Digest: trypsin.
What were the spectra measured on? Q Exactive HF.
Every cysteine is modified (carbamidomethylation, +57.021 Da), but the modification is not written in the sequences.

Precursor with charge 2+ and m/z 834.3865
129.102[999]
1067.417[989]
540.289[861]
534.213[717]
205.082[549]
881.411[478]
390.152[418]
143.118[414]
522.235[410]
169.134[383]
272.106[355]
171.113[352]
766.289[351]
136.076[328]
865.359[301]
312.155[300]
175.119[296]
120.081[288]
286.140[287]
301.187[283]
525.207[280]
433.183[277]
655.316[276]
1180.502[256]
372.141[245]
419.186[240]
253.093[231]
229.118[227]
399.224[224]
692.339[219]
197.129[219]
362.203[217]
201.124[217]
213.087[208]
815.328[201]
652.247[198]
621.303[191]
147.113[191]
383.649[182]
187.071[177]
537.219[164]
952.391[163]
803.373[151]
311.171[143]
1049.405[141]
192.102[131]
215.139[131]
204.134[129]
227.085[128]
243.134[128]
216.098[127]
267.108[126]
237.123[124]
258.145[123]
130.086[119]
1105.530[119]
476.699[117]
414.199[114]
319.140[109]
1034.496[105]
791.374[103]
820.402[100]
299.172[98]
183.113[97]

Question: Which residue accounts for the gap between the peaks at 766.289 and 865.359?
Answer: The difference is 99.070, which corresponds to valine (V), residue mass 99.068.

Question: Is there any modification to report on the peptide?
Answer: No.

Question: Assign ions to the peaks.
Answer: y2+ +DA = 205.082, b2+ +DH = 253.093, b3+ +H = 390.152, b4+ +F = 537.219, b5+ +D = 652.247, b6+ +N = 766.289, b7+ +V = 865.359, b7++ = 433.183, b8+ +S = 952.391, b8++ = 476.699, b9+ +D = 1067.417, b9++ = 534.213, b10+ +I = 1180.502, y2-H2O+ = 187.071, b3-H2O+ = 372.141, b9-H2O+ = 1049.405, b9-H2O++ = 525.207, internal GLD = 286.140, internal DIIG = 399.224, immonium F = 120.081

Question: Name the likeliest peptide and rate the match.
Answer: DHHFDNVSDIIGLDA
Confidence: confident, 99%